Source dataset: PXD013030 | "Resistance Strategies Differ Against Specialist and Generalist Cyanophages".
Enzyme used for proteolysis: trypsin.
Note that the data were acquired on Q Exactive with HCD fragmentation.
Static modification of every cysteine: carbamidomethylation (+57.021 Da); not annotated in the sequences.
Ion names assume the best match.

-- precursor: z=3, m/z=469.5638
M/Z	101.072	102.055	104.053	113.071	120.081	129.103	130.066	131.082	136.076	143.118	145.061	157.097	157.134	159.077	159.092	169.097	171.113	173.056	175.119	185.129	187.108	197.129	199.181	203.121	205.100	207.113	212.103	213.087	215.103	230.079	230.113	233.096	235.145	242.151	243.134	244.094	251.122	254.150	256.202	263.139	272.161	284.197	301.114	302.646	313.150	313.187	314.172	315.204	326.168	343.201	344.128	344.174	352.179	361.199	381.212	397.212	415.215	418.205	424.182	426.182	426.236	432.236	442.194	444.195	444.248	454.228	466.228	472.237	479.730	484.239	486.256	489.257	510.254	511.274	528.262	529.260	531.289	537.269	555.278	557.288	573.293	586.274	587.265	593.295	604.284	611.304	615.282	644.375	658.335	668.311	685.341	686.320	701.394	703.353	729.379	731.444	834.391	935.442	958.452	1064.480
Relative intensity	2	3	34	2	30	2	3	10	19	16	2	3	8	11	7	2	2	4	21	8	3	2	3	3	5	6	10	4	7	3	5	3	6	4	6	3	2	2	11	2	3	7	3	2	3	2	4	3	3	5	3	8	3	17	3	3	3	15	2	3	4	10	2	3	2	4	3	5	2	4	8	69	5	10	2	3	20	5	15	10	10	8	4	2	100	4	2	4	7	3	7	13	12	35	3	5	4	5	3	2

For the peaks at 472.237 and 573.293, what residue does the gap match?
With a residue mass of 101.048, threonine (T) matches the gap of 101.056.

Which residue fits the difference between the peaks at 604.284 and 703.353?
The two peaks differ by 99.069; this matches valine (V), residue mass 99.068.

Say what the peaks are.
175.12 -> y1, 361.20 -> y2, 432.24 -> y3, 489.26 -> y4, 604.28 -> y5, 302.65 -> y5^2, 703.35 -> y6, 352.18 -> y6^2, 834.39 -> y7, 935.44 -> y8, 1064.48 -> y9, 159.08 -> b2, 230.11 -> b3, 343.20 -> b4, 472.24 -> b5, 573.29 -> b6, 344.17 -> y2-NH3, 586.27 -> y5-H2O, 587.27 -> y5-NH3, 685.34 -> y6-H2O, 212.10 -> b3-H2O, 454.23 -> b5-H2O, 555.28 -> b6-H2O, 686.32 -> b7-H2O, 131.08 -> a2, 315.20 -> a4, 444.25 -> a5, 145.06 -> internal DG-CO, 157.13 -> internal AL-CO, 173.06 -> internal DG, 185.13 -> internal AL, 187.11 -> internal VD-CO, 205.10 -> internal TM-CO, 215.10 -> internal VD, 233.10 -> internal TM, 243.13 -> internal LE, 244.09 -> internal DGA, 254.15 -> internal SAL-H2O, 272.16 -> internal SAL, 314.17 -> internal ALE, 102.06 -> imm(E), 104.05 -> imm(M), 159.09 -> imm(W)

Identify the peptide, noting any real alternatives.
ASALETMVDGAWR (0.99)